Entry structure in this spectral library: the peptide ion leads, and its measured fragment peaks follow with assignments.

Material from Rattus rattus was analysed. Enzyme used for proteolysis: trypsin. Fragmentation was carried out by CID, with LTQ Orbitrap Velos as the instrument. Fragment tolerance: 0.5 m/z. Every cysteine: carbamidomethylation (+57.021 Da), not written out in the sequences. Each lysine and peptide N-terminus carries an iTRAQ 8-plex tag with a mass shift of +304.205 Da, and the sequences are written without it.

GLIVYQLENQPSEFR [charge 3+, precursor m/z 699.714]
243.14 41
292.23 42
322.26 205 y2
362.23 46 b1
391.16 37
451.26 166 y3
452.34 35 y3 iso1
475.38 98 b2
489.70 53
491.31 36
538.32 46 y4
546.32 147 b7++
560.54 51
563.22 47
586.61 56
587.46 56
588.51 285 b3
589.43 58 b3 iso1
595.40 38
613.33 39
625.47 31
633.37 49
635.33 999 y5
636.45 162 y5 iso1
646.34 35
663.10 75
666.70 32
712.46 38
723.46 36
724.84 55
728.55 38
731.85 484 b10++
732.56 134
755.62 35 y12++
763.45 92 y6
776.41 52
777.31 37
778.28 33
810.81 39
815.24 61
844.41 39
850.59 137 b5
860.59 42
877.45 237 y7
878.67 83
879.67 62
894.39 57
906.36 31
913.41 54
938.09 41
939.23 31
962.05 31 b14++
978.62 191 b6
979.71 62 b6 iso1
984.26 36
989.48 103 y8-NH3
1006.60 96 y8
1007.51 38 y8 iso1
1091.74 109 b7
1102.53 33 y9-NH3
1119.62 43 y9
1220.81 44 b8
1221.74 48
1462.84 75 b10
P(correct): 99%

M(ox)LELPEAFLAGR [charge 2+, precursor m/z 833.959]
388.33 65
452.32 47 b1
501.34 27
563.37 17 y5
565.34 19 b2
629.42 11
630.44 90
631.46 13
634.42 73 y6
635.43 14 y6 iso1
694.42 61 b3
695.43 15 b3 iso1
715.53 12
743.53 70
744.58 17
779.52 10
793.23 23
802.20 999
803.07 25
807.55 62 b4
808.49 11 b4 iso1
860.52 216 y8
861.54 68 y8 iso1
969.56 28
973.60 132 y9
974.59 48 y9 iso1
1033.61 20 b6
1034.61 11 b6 iso1
1040.69 12
1102.65 88 y10
1103.64 33 y10 iso1
1104.62 15
1215.70 124 y11
1216.69 71 y11 iso1
1251.68 16 b8
1298.71 176
1299.70 92
1300.67 12
1362.67 61
1363.66 37
1364.75 12
1382.69 10
1384.72 23
1448.80 14
1456.73 11
1458.82 13
P(correct): 99%

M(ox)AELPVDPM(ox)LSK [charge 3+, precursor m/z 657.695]
201.15 16
219.24 14
245.15 65
312.27 48
358.27 27
360.34 17
383.39 15
416.45 37
430.38 14
434.31 16
439.42 53
445.32 16
448.45 999 y5++
449.29 19
450.46 14
451.37 206 y1
452.36 50 b1
473.45 23
496.75 14
505.90 184 y6++
507.05 21
537.53 31
538.36 312 y2
539.30 50 y2 iso1
556.24 19
560.27 16
587.60 37 b8++
588.40 24
594.15 14
595.00 29 y8-H2O++
604.01 236 y8++
605.06 13
620.07 14
624.41 14
625.43 15
630.55 16
633.45 17
661.11 47
669.41 21
717.67 88 b10++
738.49 15
747.13 18
751.78 22
752.54 16
756.51 19
761.11 82 b11++
764.68 18
765.51 309 b4
766.50 79 b4 iso1
798.63 28 y4
834.17 34
876.88 27
877.61 17
895.63 87 y5
896.59 27 y5 iso1
960.80 23
961.62 137 b6
962.63 54 b6 iso1
1010.62 35 y6
1011.58 16 y6 iso1
1075.86 49
1076.63 550 b7
1077.62 217 b7 iso1
1078.61 16
P(correct): 99%